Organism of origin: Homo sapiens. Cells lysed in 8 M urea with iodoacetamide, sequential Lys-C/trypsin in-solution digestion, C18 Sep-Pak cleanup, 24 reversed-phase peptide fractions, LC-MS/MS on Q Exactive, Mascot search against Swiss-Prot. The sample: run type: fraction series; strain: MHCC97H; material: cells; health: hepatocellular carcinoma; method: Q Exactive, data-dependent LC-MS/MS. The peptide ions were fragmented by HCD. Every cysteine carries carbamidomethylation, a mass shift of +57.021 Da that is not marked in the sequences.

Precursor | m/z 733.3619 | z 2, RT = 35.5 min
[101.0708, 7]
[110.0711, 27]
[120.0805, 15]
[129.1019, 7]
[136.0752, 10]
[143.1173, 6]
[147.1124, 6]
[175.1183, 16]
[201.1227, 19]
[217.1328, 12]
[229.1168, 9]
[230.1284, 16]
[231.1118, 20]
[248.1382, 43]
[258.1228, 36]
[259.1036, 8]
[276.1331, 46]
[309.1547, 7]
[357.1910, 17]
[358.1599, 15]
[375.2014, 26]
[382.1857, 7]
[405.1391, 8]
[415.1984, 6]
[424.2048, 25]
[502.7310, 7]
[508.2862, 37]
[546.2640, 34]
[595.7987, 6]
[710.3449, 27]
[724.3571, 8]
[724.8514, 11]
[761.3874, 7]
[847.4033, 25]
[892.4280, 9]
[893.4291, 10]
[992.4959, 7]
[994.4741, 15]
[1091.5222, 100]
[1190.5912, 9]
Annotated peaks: {"y(1)": 175.1183, "y(4)": 508.2862, "y(6)": 710.3449, "y(7)": 847.4033, "y(7)++": 424.2048, "y(8)": 994.4741, "y(9)": 1091.5222, "y(9)++": 546.2640, "y(10)": 1190.5912, "y(10)++": 595.7987, "b(2)": 276.1331, "b(3)": 375.2014, "y(7)-H2O++": 415.1984, "b(2)-H2O": 258.1228, "b(2)-NH3": 259.1036, "b(3)-H2O": 357.1910, "a(1)": 101.0708, "a(2)": 248.1382, "precursor-H2O++": 724.3571, "precursor-NH3++": 724.8514, "int(DL-CO)": 201.1227, "int(DL)": 229.1168, "int(PFH)": 382.1857, "H immonium": 110.0711, "F immonium": 120.0805, "Y immonium": 136.0752}
Possible sequences:
#1 QFVPFHSDLGYR (confidence 99%)
Theoretical neutral mass: 1464.7150 Da | Precursor error: -3.9 ppm | Share of listed intensity explained: 81% | Species: Homo sapiens | Precursor neutral mass: 1464.709 Da | Order taken from the database: Q1-F2, S7-D8, L9-Y11